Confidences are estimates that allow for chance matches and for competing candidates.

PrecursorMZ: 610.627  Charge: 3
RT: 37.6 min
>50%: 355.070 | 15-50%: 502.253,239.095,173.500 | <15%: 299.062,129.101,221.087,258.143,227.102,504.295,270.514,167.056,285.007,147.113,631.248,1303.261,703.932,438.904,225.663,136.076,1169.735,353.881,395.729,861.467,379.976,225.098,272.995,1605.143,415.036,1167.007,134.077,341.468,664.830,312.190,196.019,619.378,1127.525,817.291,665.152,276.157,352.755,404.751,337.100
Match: HSENYKDNGGLIPEEK
Match confidence: 90%
PTMs: none; Share of listed intensity explained: 18%; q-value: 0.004; Neutral mass: 1828.859 Da; Stretches of unproven order: H1-S2, E3-Y5, K6-I12, P13-E14
Assignments: 147.113 (y1) | 276.157 (y2) | 502.253 (y4) | 225.098 (b2) | 631.248 (b5) | 129.101 (y1-H2O) | 258.143 (y2-H2O) | 136.076 (immonium Y)

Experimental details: Taxon: Mus musculus. Sample details: strain: CD-1 IGS. enzyme=trypsin. Instrument of acquisition: Orbitrap Fusion.